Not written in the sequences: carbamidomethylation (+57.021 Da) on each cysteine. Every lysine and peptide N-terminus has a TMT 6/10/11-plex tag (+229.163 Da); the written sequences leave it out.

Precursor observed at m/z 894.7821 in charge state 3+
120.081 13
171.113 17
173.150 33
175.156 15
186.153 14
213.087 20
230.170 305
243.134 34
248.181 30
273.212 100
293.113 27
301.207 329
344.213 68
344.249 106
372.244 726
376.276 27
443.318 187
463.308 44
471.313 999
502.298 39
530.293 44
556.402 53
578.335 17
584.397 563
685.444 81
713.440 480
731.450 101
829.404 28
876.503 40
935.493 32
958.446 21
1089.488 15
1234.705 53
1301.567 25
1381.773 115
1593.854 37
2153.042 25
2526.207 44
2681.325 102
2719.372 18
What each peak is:
y1 +K 376.28
y2 +S 463.31
y3 +D 578.34
y7 1234.71
y8 +F 1381.77
y10 +PD 1593.85
y15 2153.04
b1 +N 344.21
b2 +W 530.29
b5 +PSD 829.40
b6 +E 958.45
b7 +M 1089.49
b9 +PD 1301.57
a2 502.30
imm. F 120.08
tag ion 230.17
Top candidate: NWPSDEMPDFPKSDDSK (prob. 0.90)
PTMs: only the fixed ones; Monoisotopic mass: 2681.3252 Da; Precursor error: -0.3 ppm; Intensity explained: 17%; Bonds covered: 10 of 16; Protein: Rho GTPase-activating protein 1 (ARHGAP1, Q07960); Taxon: Homo sapiens

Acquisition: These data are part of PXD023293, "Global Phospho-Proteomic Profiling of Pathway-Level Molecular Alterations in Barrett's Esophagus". The sample was obtained from Homo sapiens. Recorded for this sample: material: esophageal biopsy; multiplexed: Barrett's esophagus, paired adjacent normal and non-Barrett's control biopsies. Proteins were proteolysed with trypsin. Data acquired on Q Exactive HF-X. Fragment peaks have been charge-reduced to 1+ wherever their charge could be determined.